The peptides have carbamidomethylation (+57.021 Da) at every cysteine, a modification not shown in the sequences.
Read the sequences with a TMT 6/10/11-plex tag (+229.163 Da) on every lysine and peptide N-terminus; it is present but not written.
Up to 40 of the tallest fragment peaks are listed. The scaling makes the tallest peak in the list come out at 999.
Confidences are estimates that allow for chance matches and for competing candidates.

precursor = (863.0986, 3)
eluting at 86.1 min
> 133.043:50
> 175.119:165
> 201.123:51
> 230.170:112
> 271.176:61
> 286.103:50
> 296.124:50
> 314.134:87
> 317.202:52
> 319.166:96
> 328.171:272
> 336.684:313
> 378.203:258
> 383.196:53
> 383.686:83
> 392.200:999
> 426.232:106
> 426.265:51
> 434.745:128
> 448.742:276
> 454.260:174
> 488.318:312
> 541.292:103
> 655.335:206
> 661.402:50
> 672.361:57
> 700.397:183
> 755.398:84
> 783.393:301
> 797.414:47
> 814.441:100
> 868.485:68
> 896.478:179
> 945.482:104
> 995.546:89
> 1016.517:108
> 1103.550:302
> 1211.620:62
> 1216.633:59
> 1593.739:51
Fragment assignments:
133.043  immonium C(cam)
175.119  y1
201.123  int VT
230.170  whole tag
271.176  y2-NH3
296.124  int PDT-H2O
314.134  int PDT
317.202  b1
319.166  b4-H2O(2+)
328.171  b4(2+)
383.196  b5-H2O(2+)
383.686  b5-NH3(2+)
392.200  b5(2+)
426.265  a2
448.742  b6(2+)
454.260  b2
488.318  y4
541.292  b3
655.335  b4
700.397  y6
755.398  a5
783.393  b5
797.414  y7-NH3
814.441  y7
868.485  a6
896.478  b6
945.482  y8
995.546  b7
1016.517  y9
1103.550  y10
1211.620  b9
1216.633  y11
First choice: SHSNQLVTDCISAMNPDTVLR
Confidence: confident
Chemical formula: C104[13C]4H180N31[15N]O37S2; Error: +0.3 ppm; Intensity explained: 83%; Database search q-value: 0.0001; Protein's organism: Mus musculus; Order not shown by the fragments: T8-D9, P16-D17, T18-L20

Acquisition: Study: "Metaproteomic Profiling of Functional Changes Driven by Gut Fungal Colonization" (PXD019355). The sample was obtained from Mus musculus. Digestion enzyme: trypsin. Run on Orbitrap Fusion Lumos, fragmented with HCD.